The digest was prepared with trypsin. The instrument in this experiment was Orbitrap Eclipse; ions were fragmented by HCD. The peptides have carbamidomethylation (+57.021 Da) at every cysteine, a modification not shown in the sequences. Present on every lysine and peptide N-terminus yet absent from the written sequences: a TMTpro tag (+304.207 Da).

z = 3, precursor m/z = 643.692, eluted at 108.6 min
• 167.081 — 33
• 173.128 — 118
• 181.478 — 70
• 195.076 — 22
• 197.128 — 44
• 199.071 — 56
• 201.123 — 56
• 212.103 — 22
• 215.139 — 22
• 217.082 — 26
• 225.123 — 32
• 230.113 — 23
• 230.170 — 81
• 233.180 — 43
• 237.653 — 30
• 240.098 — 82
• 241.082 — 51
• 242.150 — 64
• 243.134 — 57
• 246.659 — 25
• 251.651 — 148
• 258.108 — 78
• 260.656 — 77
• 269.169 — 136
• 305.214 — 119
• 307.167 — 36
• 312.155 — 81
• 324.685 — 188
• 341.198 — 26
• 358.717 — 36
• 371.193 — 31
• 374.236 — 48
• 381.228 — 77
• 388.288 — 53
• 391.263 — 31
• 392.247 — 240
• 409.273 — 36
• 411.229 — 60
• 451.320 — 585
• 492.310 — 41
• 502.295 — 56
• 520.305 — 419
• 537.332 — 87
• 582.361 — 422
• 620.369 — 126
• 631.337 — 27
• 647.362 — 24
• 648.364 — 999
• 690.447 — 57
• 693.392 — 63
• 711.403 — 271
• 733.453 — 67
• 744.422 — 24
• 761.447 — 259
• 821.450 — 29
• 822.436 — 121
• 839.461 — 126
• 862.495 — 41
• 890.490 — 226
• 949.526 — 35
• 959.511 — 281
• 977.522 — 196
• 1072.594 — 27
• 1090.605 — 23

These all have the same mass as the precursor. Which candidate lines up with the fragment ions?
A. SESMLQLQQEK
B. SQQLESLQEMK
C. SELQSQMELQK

Answer: B (SQQLESLQEMK).

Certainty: 0.99
Fragment annotation: 451.320 -> y1 +K; 582.361 -> y2 +M; 711.403 -> y3 +E; 839.461 -> y4 +Q; 392.247 -> b1 +S; 520.305 -> b2 +Q; 648.364 -> b3 +Q; 761.447 -> b4 +L; 890.490 -> b5 +E; 977.522 -> b6 +S; 1090.605 -> b7 +L; 693.392 -> y3-H2O; 821.450 -> y4-H2O; 822.436 -> y4-NH3; 411.229 -> y4-H2O^2; 502.295 -> b2-H2O; 631.337 -> b3-NH3; 744.422 -> b4-NH3; 959.511 -> b6-H2O; 1072.594 -> b7-H2O; 492.310 -> a2; 620.369 -> a3; 733.453 -> a4; 862.495 -> a5; 949.526 -> a6; 173.128 -> int(SL-CO); 199.071 -> int(ES-H2O); 201.123 -> int(SL); 215.139 -> int(LE-CO); 217.082 -> int(ES); 225.123 -> int(LE-H2O); 230.113 -> int(QE-CO); 240.098 -> int(QE-H2O); 242.150 -> int(QL); 243.134 -> int(LE); 258.108 -> int(QE); 371.193 -> int(QLE); 305.214 -> tag ion